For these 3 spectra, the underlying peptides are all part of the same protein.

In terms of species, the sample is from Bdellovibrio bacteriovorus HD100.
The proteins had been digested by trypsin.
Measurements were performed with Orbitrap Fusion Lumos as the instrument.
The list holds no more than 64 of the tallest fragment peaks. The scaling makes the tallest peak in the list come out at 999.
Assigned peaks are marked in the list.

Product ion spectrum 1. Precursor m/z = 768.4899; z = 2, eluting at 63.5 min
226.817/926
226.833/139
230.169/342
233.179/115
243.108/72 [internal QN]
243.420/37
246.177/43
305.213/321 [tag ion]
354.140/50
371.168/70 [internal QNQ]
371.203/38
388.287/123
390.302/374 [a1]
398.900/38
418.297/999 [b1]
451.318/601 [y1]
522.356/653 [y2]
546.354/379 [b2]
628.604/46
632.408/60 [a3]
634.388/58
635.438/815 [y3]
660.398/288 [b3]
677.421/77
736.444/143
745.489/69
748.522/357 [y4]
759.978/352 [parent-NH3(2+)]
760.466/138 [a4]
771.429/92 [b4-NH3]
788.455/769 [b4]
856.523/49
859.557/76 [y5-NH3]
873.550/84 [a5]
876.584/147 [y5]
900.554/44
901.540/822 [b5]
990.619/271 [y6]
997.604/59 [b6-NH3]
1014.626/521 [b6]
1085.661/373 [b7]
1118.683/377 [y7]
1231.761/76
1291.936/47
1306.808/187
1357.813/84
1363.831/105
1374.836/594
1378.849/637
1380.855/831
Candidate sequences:
1. (tmtpro)-IQNQILAK(tmtpro) (confident)

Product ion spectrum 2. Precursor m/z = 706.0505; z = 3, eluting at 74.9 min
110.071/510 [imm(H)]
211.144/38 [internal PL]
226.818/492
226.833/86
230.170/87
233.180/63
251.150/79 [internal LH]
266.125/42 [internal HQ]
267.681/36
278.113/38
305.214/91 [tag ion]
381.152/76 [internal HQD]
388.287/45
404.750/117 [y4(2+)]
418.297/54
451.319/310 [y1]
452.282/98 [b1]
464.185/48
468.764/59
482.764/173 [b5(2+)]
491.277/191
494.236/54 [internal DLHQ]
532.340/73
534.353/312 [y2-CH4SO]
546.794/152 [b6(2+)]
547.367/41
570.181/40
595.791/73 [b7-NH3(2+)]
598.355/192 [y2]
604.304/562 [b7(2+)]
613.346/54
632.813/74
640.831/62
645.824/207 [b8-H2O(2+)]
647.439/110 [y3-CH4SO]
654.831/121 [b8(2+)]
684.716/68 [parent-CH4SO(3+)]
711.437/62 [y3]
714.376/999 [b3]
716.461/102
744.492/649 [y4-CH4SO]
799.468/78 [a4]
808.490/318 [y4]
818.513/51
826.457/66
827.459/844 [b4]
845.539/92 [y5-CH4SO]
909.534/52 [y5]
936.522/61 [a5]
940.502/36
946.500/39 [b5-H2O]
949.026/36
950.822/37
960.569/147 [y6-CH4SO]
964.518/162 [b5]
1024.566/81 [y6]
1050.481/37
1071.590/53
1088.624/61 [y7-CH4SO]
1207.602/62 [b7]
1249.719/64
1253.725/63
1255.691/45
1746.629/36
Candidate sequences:
1. (tmtpro)-FFDLHQDTPLM(ox)K(tmtpro) (confident)

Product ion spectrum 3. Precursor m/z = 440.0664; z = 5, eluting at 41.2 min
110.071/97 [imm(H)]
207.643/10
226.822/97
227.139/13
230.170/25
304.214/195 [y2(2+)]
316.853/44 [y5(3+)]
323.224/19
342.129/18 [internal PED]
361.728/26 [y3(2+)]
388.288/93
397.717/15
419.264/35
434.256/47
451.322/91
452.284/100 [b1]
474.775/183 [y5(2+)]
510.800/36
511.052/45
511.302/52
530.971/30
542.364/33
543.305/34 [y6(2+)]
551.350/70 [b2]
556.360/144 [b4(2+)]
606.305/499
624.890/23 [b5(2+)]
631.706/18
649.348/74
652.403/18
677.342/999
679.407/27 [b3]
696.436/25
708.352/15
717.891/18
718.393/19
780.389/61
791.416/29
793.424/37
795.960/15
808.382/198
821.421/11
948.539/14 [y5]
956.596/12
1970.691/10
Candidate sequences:
1. (tmtpro)-FVQK(tmtpro)HPEDK(tmtpro)R (confident)

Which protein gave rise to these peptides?
Adventurous gliding motility protein U (agmU, Q6MMZ1).

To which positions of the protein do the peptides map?
FFDLHQDTPLMK (97-108), FVQKHPEDKR (660-669), IQNQILAK (764-771).

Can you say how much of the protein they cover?
30 of 1237 amino acid residues (2%).